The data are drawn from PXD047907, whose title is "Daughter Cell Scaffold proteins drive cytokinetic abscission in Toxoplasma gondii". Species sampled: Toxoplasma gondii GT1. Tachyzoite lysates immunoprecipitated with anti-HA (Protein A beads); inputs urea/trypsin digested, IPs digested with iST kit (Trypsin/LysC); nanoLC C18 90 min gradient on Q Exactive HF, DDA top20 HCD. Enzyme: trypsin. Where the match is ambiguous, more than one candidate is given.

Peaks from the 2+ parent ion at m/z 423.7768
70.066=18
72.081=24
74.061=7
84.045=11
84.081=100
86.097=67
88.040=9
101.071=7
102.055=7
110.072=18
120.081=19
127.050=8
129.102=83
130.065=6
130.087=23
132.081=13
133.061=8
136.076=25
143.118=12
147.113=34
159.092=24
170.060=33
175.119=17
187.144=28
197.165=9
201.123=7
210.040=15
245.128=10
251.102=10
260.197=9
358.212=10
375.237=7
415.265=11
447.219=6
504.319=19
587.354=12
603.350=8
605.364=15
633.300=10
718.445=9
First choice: KLTPFLK
Confidence: 99%
Mods: none
Formula: C42H71N9O9
Theoretical neutral mass: 845.5375 Da
Bond coverage: 5 of 6
Protein's organism: Toxoplasma gondii
Neutral mass: 845.539 Da
Order taken from the database: P4-F5
Ions assigned: 70.07 imm(P), 74.06 imm(T), 84.08 imm(K-NH3), 86.10 imm(L/I), 120.08 imm(F), 129.10 y1-H2O, 130.09 y1-NH3, 147.11 y1, 260.20 y2, 358.21 int. PFL, 415.27 precursor-NH3^2+, 504.32 y4, 587.35 b5, 605.36 y5, 718.45 y6